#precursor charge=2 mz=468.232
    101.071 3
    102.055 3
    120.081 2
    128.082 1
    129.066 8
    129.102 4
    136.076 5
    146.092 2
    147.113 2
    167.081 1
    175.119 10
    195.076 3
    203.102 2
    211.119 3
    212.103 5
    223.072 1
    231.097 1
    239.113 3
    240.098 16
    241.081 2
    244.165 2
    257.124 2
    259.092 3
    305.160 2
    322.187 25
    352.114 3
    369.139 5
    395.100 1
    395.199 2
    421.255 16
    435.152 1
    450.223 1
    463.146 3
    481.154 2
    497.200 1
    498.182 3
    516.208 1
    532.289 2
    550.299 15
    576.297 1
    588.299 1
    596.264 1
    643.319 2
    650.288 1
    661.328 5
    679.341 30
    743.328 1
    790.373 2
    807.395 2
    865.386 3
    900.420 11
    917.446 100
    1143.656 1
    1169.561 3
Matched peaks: {"101.071": "a1", "102.055": "immonium E", "120.081": "immonium F", "175.119": "y1", "231.097": "internal EE-CO", "239.113": "b2-H2O", "240.098": "b2-NH3", "241.081": "internal EE-H2O", "257.124": "b2", "259.092": "internal EE", "305.160": "y2-NH3", "322.187": "y2", "369.139": "b3-NH3", "395.199": "y6-H2O^2", "421.255": "y3", "497.200": "b4-H2O", "498.182": "b4-NH3", "532.289": "y4-H2O", "550.299": "y4", "596.264": "b5-H2O", "661.328": "y5-H2O", "679.341": "y5", "743.328": "b6-H2O", "790.373": "y6-NH3", "807.395": "y6"}
Candidates, best first:
1. QQEEVFR, 0.99
Calculated mass: 934.4508 Da
Explained intensity: 47%
Bond coverage: 6 of 6
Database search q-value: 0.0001
From protein: Arginine/serine-rich coiled-coil protein 2 (RSRC2, Q7L4I2)
Position in protein: 395-401
Taxon: Homo sapiens
Order taken from the database: none

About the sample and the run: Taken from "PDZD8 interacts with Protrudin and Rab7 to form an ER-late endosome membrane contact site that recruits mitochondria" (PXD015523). Source species: Homo sapiens. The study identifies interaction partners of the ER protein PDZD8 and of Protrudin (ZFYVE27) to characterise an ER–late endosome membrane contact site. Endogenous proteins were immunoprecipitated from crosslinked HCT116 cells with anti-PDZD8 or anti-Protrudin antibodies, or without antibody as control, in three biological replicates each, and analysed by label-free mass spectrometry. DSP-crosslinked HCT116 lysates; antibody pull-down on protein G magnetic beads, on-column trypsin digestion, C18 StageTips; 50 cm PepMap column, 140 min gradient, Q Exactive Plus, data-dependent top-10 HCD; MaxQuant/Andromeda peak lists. The sample: strain: HCT116; material: cells; treatment: DSP crosslinking; extract: immunoprecipitation, on-bead tryptic digest. The peptides come from proteins digested with trypsin. Instrument of acquisition: Q Exactive Plus. Fragments with a clear isotope pattern were recalculated as singly charged ions.